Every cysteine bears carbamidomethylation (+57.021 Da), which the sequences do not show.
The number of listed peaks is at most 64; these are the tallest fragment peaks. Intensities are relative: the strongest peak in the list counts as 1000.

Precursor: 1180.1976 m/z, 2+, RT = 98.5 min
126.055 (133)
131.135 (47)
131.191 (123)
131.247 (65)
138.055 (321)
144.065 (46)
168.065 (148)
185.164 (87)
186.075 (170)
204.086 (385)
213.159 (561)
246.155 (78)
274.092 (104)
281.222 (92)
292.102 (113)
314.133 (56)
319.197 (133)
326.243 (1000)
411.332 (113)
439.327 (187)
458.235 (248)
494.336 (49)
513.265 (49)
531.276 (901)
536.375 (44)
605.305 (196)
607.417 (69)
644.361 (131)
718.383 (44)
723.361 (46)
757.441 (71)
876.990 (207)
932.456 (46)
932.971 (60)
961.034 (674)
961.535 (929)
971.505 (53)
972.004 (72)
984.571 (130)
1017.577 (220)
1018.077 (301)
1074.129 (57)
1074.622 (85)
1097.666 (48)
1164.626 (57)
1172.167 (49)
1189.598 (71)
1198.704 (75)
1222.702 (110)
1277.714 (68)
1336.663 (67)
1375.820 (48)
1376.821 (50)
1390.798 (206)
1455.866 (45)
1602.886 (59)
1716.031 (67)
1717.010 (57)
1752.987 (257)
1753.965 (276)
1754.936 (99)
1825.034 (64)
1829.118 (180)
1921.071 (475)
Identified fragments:
y_3: 319.197
y_5: 531.276
y_6: 644.361
y_7: 757.441
y_10: 984.571
y_11: 1097.666
y_12: 1198.704
y_17: 1752.987
y_17++: 876.990
y_19: 1921.071
y_19++: 961.034
y_20++: 1017.577
y_21++: 1074.129
b_2: 213.159
b_3: 326.243
b_4: 439.327
b_5: 536.375
b_6: 607.417
b_13: 1375.820
b_17: 1716.031
b_18: 1829.118
y_5-H2O: 513.265
a_2: 185.164
a_4: 411.332
int PDT: 314.133
y_19++ iso1: 961.535
y_20++ iso1: 1018.077
y_21++ iso1: 1074.622
b_13 iso1: 1376.821
Match: VLILPAPAEEKTIGGIIIPDTAK [confident, 99%]
PTMs: none
Monoisotopic mass: 2358.3774 Da
Precursor error: +1.4 ppm
Intensity explained: 65%
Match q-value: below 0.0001
Precursor neutral mass: 2358.381 Da
Order not fixed by the main ion series: V1-L2, P7-K11, G14-I16, P19-D20, T21-K23

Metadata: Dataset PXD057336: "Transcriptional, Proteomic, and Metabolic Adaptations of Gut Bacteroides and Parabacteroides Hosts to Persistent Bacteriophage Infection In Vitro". The protease used was trypsin. The instrument in this experiment was Orbitrap Exploris 480; ions were fragmented by HCD.